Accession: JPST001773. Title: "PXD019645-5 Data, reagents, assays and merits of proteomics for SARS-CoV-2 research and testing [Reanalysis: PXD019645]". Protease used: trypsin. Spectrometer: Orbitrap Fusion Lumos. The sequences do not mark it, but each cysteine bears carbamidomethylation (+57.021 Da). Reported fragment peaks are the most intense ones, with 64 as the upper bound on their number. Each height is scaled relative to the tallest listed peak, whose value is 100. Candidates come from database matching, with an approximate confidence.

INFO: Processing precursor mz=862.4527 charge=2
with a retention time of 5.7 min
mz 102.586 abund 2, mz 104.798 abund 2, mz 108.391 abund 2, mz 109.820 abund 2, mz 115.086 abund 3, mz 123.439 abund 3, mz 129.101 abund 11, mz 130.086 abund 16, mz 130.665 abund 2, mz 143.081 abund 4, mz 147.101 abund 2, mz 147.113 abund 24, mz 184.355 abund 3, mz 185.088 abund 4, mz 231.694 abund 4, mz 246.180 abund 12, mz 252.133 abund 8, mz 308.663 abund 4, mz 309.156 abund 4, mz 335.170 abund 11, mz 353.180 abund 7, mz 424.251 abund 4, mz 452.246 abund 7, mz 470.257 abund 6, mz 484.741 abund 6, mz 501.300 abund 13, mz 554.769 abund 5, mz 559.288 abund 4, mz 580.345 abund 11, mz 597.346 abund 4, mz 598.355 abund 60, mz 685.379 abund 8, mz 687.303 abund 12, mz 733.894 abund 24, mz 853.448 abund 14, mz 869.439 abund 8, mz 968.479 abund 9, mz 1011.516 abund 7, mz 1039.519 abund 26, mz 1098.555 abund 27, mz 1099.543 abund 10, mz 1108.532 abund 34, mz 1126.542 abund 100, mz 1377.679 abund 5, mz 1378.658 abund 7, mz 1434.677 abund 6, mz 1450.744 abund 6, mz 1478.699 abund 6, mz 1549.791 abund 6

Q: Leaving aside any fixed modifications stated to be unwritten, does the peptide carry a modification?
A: None to report.

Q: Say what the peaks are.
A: 147.113 = y1+ | 246.180 = y2+ | 501.300 = y5+ | 598.355 = y6+ | 685.379 = y7+ | 597.346 = y12++ | 733.894 = y15++ | 143.081 = b2+ | 687.303 = b7+ | 968.479 = b10+ | 484.741 = b10++ | 1039.519 = b11+ | 1126.542 = b12+ | 1377.679 = b15+ | 1478.699 = b16+ | 129.101 = y1-H2O+ | 130.086 = y1-NH3+ | 580.345 = y6-H2O+ | 1108.532 = b12-H2O+ | 554.769 = b12-H2O++ | 115.086 = a2+ | 1011.516 = a11+ | 1098.555 = a12+ | 853.448 = p-H2O++ | 252.133 = internal PPG | 353.180 = internal ASPP | 452.246 = internal PPGTV

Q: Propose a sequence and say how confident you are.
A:
1. AADSGERPLAASPPGTVK - 0.99

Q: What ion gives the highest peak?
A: m/z 1126.542 is b12+: the first 12 residues (AADSGERPLAAS), charge 1+.

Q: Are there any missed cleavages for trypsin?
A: Zero.

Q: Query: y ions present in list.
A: y1, y2, y5, y6, y7, y12 and y15.

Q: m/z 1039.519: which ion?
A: The peak at m/z 1039.519 is b11+: the first 11 residues (AADSGERPLAA), charge 1+.